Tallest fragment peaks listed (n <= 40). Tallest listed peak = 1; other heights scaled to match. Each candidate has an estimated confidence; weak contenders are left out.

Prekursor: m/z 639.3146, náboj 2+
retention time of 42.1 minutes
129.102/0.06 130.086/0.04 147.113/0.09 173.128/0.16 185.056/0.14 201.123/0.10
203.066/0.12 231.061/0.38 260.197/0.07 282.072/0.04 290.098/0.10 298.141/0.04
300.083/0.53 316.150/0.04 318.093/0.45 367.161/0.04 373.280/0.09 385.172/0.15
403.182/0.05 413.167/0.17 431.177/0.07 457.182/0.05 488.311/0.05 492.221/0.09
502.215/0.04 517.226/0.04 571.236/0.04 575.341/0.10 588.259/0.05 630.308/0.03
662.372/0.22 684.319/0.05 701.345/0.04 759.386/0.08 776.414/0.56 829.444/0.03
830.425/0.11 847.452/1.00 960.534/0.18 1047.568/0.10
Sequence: DDSLANSSDLLK, probability 0.99
Elemental formula: C52H88N14O23 | Monoisotopic mass: 1276.6147 Da | Precursor mass error: -0.0 ppm | Intensity explained: 87% | From protein: Proenkephalin-A (PENK, P01210) | Location: 147-158 | Organism: Homo sapiens | Residues the ladder does not order: none
Ion assignments: y1 at 147.113; y2 at 260.197; y3 at 373.280; y4 at 488.311; y5 at 575.341; y6 at 662.372; y7 at 776.414; y8 at 847.452; y9 at 960.534; y10 at 1047.568; b2 at 231.061; b3 at 318.093; b4 at 431.177; b5 at 502.215; y1-H2O at 129.102; y1-NH3 at 130.086; y7-NH3 at 759.386; y8-H2O at 829.444; y8-NH3 at 830.425; b3-H2O at 300.083; b4-H2O at 413.167; a2 at 203.066; a3 at 290.098; a4 at 403.182; prec-H2O++ at 630.308; internal SL-CO at 173.128; internal SL at 201.123; internal DSL-H2O at 298.141; internal DSL at 316.150

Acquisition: The sample analysed here came from Homo sapiens. Precursor fragmentation: HCD.